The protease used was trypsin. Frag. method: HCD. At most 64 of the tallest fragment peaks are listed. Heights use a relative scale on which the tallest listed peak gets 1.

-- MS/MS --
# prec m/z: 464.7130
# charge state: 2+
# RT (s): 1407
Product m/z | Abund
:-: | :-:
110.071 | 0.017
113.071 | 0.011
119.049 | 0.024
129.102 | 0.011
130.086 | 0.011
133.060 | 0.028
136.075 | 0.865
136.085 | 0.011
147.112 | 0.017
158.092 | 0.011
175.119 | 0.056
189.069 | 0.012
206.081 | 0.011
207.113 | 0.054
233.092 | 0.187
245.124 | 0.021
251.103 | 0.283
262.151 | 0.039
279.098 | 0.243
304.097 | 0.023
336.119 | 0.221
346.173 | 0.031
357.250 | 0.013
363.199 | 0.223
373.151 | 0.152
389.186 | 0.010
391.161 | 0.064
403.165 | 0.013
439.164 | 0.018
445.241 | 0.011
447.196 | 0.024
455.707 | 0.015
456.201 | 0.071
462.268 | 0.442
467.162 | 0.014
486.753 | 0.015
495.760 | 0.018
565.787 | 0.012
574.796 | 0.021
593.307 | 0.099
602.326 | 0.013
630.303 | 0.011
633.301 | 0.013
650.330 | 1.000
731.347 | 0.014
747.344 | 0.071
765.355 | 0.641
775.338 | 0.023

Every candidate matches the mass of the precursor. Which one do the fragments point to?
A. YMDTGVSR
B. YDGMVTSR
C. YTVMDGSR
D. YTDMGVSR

Candidate B.

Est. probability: 99%
Ion assignments:
175.119 y1
262.151 y2
363.199 y3
462.268 y4
593.307 y5
650.330 y6
765.355 y7
279.098 b2
336.119 b3
467.162 b4
158.092 y1-NH3
245.124 y2-NH3
346.173 y3-NH3
445.241 y4-NH3
633.301 y6-NH3
747.344 y7-H2O
251.103 a2
439.164 a4
455.707 p-H2O++
456.201 p-NH3++
189.069 int(GM)
304.097 int(DGM)
389.186 int(GMVT)
403.165 int(DGMV)
136.075 imm(Y)